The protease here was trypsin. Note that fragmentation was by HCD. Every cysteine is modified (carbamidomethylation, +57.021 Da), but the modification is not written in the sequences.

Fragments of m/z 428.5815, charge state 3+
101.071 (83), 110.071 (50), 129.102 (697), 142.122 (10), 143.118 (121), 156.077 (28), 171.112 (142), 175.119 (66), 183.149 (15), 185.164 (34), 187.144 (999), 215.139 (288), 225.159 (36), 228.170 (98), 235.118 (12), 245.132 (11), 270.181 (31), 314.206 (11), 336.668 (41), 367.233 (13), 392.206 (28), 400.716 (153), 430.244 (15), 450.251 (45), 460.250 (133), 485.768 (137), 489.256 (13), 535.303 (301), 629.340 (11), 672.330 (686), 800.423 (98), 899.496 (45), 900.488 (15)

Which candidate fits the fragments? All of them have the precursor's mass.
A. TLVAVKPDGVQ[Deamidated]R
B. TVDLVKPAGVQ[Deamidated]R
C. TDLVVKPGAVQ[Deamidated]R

Best fit: A
The b and y ions that match come to 12 for A, 2 for B and 1 for C.

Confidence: confident, 99%
Peaks accounted for:
ion	m/z
internal-VA-CO	143.118
internal-VA	171.112
y1+	175.119
a2+	187.144
b2+	215.139
internal-VK	228.170
internal-VAV	270.181
b3+	314.206
y6++	336.668
b4-H2O+	367.233
y7-NH3++	392.206
y7++	400.716
y8++	450.251
y4+	460.250
y9++	485.768
y10++	535.303
y6+	672.330
y7+	800.423
y8+	899.496